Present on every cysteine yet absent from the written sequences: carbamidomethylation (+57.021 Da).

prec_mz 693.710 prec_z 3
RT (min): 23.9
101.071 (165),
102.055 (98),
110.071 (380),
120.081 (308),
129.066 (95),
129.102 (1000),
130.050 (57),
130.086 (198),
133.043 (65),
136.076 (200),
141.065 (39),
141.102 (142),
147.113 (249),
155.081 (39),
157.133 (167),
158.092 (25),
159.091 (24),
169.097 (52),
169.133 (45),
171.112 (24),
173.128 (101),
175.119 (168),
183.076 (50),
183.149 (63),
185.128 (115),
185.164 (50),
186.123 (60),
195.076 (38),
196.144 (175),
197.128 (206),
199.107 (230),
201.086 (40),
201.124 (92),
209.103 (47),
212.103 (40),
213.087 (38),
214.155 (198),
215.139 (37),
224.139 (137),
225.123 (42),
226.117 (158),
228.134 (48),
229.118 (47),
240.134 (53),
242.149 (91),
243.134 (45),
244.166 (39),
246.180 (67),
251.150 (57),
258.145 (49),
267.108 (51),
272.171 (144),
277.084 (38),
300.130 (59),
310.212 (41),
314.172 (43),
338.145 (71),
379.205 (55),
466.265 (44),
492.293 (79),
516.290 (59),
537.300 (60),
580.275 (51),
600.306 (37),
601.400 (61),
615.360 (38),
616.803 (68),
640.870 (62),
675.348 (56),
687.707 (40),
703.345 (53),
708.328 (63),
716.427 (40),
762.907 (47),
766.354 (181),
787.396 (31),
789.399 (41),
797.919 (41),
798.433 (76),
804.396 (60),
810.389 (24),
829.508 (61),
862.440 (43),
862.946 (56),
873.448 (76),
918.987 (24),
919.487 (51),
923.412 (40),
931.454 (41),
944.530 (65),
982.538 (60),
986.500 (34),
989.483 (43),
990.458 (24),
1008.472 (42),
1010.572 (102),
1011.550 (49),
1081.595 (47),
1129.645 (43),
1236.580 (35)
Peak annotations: 101.071 is a1, 102.055 is Imm-E, 110.071 is Imm-H, 129.102 is y1-H2O, 130.086 is y1-NH3, 147.113 is y1, 214.155 is a2, 224.139 is b2-H2O, 225.123 is b2-NH3, 242.149 is b2, 246.180 is y2, 338.145 is int EAH, 466.265 is b4-H2O, 537.300 is b5-H2O, 601.400 is y5, 616.803 is b11-NH3²⁺, 675.348 is b6-NH3, 687.707 is parent-NH3³⁺, 716.427 is y6, 787.396 is b14-NH3²⁺, 789.399 is y14-NH3²⁺, 797.919 is y14²⁺, 804.396 is b7-NH3, 829.508 is y7, 862.440 is y15²⁺, 862.946 is y15²⁺ 13C, 918.987 is y16²⁺, 919.487 is y16²⁺ 13C, 931.454 is b8-H2O, 944.530 is y8, 989.483 is b9-NH3, 1129.645 is y10
Peptide call: QLIEAHEQGKDIDLNKVK isolated at M+1 [fairly confident]; else QLIEAHEQ(deam)GKDIDLNKVK [doubtful]
PTMs: none | Chemical formula: C90H152N26O30 | Matched intensity: 42% | Bond coverage: 10 of 17 | From protein: Elongator complex protein 3 (ELP3, Q9H9T3) | Location: 25-42 | Measured neutral mass: 2078.108 Da (M+1 peak)

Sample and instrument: The analysed material came from Homo sapiens. Recorded for this sample: strain: ZR-75-1; material: cultured breast cancer cells; health: breast carcinoma cell line; method: label-free LC-MS/MS, Q Exactive. enzyme=trypsin. Fragmented by HCD.